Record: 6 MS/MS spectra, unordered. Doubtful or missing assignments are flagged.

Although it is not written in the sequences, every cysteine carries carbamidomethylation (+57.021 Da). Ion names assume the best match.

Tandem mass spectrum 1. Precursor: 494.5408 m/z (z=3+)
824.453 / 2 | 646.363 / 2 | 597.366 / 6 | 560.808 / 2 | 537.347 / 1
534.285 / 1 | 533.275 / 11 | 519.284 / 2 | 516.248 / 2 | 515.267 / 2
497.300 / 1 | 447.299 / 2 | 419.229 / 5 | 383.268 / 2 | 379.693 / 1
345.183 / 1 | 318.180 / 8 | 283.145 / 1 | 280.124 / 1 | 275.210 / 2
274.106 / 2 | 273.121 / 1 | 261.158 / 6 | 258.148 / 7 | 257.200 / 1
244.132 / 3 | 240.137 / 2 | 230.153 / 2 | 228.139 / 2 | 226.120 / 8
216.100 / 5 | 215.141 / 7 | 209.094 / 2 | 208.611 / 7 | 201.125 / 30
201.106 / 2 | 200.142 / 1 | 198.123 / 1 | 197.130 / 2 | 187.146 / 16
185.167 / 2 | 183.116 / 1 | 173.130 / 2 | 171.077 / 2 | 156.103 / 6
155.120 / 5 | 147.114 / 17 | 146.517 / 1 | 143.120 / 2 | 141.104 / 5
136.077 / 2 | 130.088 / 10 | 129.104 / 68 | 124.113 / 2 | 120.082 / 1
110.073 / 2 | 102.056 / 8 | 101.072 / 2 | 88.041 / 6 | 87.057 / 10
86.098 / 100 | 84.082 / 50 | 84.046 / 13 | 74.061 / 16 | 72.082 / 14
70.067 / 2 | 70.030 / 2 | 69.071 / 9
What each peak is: nothing assigned
Potential peptides: not identified

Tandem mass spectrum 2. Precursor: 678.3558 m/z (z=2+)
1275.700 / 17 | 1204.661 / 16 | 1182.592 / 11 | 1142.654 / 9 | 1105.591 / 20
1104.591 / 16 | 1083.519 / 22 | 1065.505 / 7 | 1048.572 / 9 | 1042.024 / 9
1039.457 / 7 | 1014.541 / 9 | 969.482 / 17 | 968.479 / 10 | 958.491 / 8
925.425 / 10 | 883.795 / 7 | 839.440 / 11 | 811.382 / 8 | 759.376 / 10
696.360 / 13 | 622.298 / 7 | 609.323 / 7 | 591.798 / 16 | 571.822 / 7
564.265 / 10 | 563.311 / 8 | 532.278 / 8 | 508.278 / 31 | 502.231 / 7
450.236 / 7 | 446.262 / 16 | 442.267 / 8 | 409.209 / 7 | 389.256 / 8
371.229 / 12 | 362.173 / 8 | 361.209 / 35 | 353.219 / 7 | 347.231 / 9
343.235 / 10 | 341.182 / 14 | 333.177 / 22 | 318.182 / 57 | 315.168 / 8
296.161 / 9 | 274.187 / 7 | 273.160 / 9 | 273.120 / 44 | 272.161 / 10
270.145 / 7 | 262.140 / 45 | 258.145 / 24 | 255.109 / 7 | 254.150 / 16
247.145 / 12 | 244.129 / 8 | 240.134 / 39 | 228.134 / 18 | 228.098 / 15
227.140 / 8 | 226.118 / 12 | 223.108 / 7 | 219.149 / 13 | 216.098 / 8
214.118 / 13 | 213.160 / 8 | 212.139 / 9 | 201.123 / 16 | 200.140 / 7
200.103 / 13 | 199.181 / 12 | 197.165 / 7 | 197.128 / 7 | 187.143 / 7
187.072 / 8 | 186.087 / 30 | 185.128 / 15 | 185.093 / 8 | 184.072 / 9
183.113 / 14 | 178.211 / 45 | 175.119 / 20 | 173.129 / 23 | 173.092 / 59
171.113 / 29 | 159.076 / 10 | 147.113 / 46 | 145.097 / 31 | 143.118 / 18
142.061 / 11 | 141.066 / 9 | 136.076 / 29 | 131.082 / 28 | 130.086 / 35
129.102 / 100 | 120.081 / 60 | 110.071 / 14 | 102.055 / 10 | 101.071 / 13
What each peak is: nothing assigned
Potential peptides: unknown

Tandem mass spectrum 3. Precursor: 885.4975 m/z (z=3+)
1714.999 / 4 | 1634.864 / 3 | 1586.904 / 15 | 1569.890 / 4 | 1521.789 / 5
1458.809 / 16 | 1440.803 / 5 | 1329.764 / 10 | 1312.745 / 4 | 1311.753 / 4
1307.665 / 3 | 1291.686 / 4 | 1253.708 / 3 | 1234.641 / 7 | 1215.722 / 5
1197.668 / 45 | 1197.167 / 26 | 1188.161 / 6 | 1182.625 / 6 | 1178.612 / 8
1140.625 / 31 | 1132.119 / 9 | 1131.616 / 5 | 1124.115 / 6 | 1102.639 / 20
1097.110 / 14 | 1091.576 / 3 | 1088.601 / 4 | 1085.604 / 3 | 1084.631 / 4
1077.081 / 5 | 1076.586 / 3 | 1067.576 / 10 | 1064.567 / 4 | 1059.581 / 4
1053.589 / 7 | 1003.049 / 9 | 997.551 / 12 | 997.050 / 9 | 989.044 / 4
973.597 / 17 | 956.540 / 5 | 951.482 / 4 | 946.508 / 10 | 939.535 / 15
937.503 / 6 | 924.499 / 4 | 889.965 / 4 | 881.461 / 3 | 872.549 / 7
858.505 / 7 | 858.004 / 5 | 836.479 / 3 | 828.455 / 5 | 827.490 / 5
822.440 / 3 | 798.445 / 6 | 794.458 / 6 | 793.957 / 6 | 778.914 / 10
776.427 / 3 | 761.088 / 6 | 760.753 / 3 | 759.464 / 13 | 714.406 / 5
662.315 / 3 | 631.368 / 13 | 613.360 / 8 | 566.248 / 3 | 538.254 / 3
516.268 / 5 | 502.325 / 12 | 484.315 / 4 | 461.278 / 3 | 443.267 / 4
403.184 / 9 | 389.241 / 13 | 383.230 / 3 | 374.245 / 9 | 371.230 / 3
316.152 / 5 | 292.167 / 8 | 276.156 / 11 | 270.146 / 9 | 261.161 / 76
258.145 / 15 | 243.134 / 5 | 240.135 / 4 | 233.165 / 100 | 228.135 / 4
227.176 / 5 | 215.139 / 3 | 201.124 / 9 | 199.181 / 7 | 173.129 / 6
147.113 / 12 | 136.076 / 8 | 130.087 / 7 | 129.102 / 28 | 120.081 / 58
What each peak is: nothing assigned
Potential peptides: none found

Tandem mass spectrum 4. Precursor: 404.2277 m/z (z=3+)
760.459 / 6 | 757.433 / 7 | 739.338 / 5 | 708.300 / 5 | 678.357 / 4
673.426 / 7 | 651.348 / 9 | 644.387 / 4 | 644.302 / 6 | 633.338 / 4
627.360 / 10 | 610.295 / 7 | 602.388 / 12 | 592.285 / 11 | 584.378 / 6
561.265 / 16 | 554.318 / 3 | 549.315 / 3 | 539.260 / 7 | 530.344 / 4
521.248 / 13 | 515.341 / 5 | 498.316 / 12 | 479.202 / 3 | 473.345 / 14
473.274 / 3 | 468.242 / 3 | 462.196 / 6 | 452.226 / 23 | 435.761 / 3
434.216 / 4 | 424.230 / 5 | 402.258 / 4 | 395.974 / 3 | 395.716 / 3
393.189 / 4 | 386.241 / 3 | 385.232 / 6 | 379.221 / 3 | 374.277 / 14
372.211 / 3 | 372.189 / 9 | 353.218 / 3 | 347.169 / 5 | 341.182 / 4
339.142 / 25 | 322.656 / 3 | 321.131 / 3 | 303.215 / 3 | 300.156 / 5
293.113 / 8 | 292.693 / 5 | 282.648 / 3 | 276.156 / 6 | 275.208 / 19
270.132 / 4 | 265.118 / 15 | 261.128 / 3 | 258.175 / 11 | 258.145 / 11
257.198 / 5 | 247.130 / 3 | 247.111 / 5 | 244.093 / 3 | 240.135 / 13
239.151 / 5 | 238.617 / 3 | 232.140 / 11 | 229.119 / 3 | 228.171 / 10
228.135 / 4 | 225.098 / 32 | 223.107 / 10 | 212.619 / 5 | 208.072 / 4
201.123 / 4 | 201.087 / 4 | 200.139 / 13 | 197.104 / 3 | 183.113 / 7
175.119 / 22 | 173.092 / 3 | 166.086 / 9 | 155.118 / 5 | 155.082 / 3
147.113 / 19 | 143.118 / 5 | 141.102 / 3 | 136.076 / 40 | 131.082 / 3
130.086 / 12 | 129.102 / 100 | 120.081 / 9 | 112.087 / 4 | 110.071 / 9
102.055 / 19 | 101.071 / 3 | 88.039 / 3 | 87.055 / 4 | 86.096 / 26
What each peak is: nothing assigned
Potential peptides: unidentified

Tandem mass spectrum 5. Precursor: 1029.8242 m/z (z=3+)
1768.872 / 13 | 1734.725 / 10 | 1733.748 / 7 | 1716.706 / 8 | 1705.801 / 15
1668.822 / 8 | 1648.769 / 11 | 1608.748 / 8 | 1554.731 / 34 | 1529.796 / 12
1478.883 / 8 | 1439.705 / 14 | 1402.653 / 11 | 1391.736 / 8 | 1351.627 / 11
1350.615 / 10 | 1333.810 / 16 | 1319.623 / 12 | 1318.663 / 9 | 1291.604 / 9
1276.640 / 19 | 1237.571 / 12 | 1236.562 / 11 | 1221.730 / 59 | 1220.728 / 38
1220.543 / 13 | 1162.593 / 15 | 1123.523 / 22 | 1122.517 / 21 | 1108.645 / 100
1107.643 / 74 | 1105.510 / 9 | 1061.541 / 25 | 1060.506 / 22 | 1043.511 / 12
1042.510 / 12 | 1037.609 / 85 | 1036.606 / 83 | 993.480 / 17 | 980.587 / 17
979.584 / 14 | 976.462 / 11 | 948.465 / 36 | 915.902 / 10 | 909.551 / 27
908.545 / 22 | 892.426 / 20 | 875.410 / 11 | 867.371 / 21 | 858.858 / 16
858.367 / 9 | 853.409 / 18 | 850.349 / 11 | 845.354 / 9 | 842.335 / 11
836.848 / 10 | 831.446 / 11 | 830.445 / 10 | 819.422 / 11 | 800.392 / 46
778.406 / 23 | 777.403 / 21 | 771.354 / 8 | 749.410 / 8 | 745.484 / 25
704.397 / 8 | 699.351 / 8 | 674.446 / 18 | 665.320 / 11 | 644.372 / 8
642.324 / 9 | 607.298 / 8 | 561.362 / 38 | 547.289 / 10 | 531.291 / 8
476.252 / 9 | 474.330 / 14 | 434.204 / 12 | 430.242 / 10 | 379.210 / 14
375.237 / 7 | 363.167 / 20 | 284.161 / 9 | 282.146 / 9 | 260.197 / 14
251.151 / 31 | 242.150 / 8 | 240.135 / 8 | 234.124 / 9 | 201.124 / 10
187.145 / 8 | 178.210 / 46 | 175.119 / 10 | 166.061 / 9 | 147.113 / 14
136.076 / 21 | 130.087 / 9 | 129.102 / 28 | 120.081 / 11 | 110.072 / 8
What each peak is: 110.072 = immonium H, 129.102 = y(1)-H2O, 130.087 = y(1)-NH3, 136.076 = immonium Y, 147.113 = y(1), 187.145 = y(3)++, 242.150 = LAG internal, 260.197 = y(2), 363.167 = AGAY internal, 474.330 = y(4), 561.362 = y(5), 674.446 = y(6), 745.484 = y(7), 908.545 = y(8), 979.584 = y(9), 1036.606 = y(10), 1037.609 = y(10) isotope, 1107.643 = y(11), 1108.645 = y(11) isotope, 1220.728 = y(12), 1333.810 = y(13)
Potential peptides:
1) [+42.0106]-HQNNGLDT[+79.9663]ENNHNGSLLAGAYAISTLIK	80%
2) [+42.0106]-HQNNGLDTENNHNGS[+79.9663]LLAGAYAISTLIK	20%
The site of the modification is ambiguous.

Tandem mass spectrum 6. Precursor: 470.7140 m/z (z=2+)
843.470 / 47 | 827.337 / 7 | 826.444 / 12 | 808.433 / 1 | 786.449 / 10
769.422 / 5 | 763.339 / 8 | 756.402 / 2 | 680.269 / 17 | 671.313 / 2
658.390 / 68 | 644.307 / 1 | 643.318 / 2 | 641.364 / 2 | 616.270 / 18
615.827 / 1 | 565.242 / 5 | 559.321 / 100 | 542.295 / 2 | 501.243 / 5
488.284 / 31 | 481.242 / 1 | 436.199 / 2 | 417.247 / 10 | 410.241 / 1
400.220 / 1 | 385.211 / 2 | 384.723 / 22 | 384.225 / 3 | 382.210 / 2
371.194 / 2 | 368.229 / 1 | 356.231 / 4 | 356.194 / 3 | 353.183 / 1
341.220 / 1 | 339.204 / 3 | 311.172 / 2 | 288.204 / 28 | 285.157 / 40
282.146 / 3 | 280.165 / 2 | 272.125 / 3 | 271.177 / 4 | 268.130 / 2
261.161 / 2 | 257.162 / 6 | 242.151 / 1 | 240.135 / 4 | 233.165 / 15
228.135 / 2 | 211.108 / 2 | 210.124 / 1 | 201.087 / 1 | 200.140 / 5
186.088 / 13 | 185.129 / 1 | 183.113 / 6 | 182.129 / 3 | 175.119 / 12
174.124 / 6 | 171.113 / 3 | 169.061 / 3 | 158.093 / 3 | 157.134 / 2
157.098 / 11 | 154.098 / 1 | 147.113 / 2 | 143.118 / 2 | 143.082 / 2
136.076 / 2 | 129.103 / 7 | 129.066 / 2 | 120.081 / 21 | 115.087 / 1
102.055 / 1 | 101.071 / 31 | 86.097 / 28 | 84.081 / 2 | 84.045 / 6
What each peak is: nothing assigned
Potential peptides: not identified

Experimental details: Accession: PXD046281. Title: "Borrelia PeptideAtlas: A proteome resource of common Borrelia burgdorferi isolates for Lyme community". Origin (species): Borreliella burgdorferi.